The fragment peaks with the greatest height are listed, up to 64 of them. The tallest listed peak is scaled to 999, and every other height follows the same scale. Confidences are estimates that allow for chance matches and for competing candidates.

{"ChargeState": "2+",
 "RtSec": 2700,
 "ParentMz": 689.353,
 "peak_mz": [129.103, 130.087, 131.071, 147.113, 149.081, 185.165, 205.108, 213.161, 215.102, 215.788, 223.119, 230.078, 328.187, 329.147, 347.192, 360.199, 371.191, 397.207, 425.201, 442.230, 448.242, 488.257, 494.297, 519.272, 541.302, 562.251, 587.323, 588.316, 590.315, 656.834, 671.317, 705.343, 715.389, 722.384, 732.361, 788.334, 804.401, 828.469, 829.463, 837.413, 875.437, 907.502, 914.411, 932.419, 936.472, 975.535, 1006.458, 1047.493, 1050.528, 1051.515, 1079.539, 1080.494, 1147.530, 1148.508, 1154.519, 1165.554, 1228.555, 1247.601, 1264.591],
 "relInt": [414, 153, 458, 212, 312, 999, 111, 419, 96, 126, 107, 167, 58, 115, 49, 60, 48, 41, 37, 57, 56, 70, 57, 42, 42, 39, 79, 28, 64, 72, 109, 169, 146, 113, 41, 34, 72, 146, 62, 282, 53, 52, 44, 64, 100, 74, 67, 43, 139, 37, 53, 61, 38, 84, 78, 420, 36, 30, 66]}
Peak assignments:
mz,ion
129.103,y1-H2O
130.087,y1-NH3
147.113,y1
185.165,a2
213.161,b2
215.102,int VD
230.078,int DN
328.187,b3
329.147,int VDN
425.201,b4-NH3
442.230,b4
494.297,y4
541.302,b5
705.343,y6-NH3
722.384,y6
837.413,y7
936.472,y8
1050.528,y9
1147.530,y10-H2O
1148.508,y10-NH3
1165.554,y10
1247.601,y11-NH3
Likeliest peptide: IVDNVDNNTFVK
Estimated confidence: high, 99%
Calculated mass: 1376.6936 Da; Backbone bonds with an ion: 7 of 11; Source protein: AP2 domain transcription factor, putative (PF3D7_0613800, C6KSY0); Residues: 979-990; Protein's organism: Plasmodium falciparum; Neutral mass: 1376.691 Da; Residues the ladder does not order: I1-V2, T9-V11

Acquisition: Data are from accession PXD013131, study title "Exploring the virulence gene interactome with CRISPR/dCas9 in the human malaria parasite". The sample derives from Plasmodium falciparum 3D7. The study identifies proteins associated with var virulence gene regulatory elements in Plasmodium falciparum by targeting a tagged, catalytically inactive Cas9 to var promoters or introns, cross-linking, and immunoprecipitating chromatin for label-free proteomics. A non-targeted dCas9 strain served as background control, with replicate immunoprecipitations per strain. Sample details: strain: 3D7. The proteins had been digested by trypsin. Spectra were recorded on Q Exactive HF-X using HCD fragmentation.